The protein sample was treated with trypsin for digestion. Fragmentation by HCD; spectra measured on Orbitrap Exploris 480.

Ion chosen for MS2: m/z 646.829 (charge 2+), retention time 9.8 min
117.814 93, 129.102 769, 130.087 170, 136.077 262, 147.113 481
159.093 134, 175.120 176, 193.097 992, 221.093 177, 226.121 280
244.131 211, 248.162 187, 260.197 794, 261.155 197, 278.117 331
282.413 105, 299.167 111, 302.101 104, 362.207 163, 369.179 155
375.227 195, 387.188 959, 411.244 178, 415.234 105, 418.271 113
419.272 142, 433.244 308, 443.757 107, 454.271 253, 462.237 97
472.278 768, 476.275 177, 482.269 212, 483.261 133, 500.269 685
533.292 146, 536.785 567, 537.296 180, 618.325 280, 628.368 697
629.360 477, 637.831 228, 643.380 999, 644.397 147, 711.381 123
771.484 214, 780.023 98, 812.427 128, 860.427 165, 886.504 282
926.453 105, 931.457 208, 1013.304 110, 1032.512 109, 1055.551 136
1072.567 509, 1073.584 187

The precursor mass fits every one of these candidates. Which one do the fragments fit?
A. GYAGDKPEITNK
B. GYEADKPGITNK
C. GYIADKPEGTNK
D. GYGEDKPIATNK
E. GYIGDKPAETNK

D; GYGEDKPIATNK. Matched b and y ions: 9 for A, 10 for B, 9 for C, 16 for D and 9 for E.

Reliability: confident
What each peak is: 643.380 y(6) | 193.097 a(2) | 129.102 y(1)-H2O | 536.785 y(10)++ | 1072.567 y(10) | 147.113 y(1) | 278.117 b(3) | 433.244 y(4) | 886.504 y(8) | 618.325 y(11)++ | 136.077 imm. Y | 454.271 internal DKPI | 637.831 precursor-H2O++ | 771.484 y(7) | 244.131 y(2)-NH3 | 931.457 b(9) | 261.155 y(2) | 221.093 b(2) | 130.087 y(1)-NH3 | 860.427 b(8) | 362.207 y(3) | 1055.551 y(10)-NH3 | 1032.512 b(10) | 443.757 y(8)++ | 415.234 y(4)-H2O | 302.101 internal GED